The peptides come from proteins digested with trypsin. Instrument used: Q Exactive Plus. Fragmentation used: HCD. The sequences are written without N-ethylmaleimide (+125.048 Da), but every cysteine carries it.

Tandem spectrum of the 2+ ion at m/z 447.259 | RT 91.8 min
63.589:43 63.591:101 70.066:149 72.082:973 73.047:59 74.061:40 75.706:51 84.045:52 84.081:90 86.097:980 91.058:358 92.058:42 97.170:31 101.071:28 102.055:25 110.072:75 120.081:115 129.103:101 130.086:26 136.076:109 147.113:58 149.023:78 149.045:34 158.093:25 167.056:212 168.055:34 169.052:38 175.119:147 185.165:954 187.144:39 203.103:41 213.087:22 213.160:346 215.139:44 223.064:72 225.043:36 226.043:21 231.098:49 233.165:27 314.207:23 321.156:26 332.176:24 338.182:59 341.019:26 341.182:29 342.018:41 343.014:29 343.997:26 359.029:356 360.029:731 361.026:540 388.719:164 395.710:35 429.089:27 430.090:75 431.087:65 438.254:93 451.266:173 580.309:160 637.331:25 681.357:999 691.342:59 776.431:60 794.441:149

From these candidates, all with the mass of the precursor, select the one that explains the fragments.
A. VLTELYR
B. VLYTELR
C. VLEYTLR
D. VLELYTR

Option A.

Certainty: firm
Labelled peaks: 72.08: Imm-V; 74.06: Imm-T; 84.05: Imm-E-H2O; 86.10: Imm-L/I; 102.06: Imm-E; 136.08: Imm-Y; 158.09: y1-NH3; 175.12: y1; 185.17: a2; 187.14: internal LT-CO; 203.10: internal TE-CO; 213.09: internal TE-H2O; 213.16: b2; 215.14: internal LT; 231.10: internal TE; 314.21: b3; 321.16: y2-NH3; 332.18: y5-H2O²⁺; 338.18: y2; 341.18: y5²⁺; 388.72: y6-H2O²⁺; 438.25: precursor-H2O²⁺; 451.27: y3; 580.31: y4; 681.36: y5; 776.43: y6-H2O; 794.44: y6